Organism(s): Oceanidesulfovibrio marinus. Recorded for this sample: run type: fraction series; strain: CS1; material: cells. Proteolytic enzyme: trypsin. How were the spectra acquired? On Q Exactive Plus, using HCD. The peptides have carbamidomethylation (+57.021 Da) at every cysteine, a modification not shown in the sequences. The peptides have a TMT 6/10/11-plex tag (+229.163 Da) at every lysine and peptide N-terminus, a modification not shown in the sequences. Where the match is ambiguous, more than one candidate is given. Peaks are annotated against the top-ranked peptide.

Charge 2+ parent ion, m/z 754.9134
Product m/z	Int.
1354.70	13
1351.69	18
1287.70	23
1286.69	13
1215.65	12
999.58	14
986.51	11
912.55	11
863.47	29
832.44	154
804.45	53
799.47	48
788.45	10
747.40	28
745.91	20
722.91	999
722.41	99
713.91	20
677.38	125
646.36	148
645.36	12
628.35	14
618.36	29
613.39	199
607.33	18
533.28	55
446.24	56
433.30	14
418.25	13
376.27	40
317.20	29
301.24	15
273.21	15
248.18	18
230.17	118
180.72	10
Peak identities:
  376.27 y1 +K
  677.38 y4 +PGM(ox)
  863.47 y5 +W
  317.20 b1 +S
  446.24 b2 +E
  533.28 b3 +S
  646.36 b4 +L
  832.44 b5 +W
  986.51 b7 +PG
  613.39 y4-CH4SO
  799.47 y5-CH4SO
  912.55 y6-CH4SO
  999.58 y7-CH4SO
  628.35 b4-H2O
  418.25 a2
  618.36 a4
  804.45 a5
  722.91 precursor-CH4SO²⁺
  745.91 precursor-H2O²⁺
  230.17 cleaved tag
Top candidate: SESLWPGM(ox)K
Confidence: 99%
Modified residues: oxidation on M8; Molecular formula: C62[13C]8H111N13[15N]2O19S; Error: +0.8 ppm; Protein's organism: Oceanidesulfovibrio marinus; Neutral mass: 1507.812 Da; Order taken from the database: P6-G7